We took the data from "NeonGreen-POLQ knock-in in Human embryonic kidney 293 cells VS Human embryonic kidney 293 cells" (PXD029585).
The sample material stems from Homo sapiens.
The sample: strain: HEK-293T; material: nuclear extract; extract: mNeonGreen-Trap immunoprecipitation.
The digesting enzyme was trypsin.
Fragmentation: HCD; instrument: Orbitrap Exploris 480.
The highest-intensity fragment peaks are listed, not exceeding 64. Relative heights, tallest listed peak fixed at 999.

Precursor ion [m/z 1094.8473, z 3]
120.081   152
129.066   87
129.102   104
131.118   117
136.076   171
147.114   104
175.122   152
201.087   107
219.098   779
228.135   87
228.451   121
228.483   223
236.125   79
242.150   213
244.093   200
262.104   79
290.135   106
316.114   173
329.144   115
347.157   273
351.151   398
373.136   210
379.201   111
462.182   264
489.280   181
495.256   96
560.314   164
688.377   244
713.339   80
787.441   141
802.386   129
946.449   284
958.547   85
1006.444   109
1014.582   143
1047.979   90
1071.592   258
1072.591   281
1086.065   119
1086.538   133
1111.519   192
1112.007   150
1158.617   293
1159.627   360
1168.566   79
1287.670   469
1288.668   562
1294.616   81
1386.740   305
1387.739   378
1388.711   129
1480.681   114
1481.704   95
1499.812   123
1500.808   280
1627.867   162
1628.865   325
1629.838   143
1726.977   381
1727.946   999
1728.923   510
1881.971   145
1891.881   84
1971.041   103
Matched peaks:
| m/z | ion |
|---|---|
| 147.114 | y1 |
| 379.201 | y3 |
| 1294.616 | y11 |
| 1480.681 | y13 |
| 1891.881 | y17 |
| 946.449 | y17++ |
| 1111.519 | y21++ |
| 242.150 | b2 |
| 129.102 | y1-H2O |
| 120.081 | imm(F) |
Peptide: LQEEFEATLGASDPNSLADDIDKDTDITMK
Assignment confidence: 60%
Close rivals: none found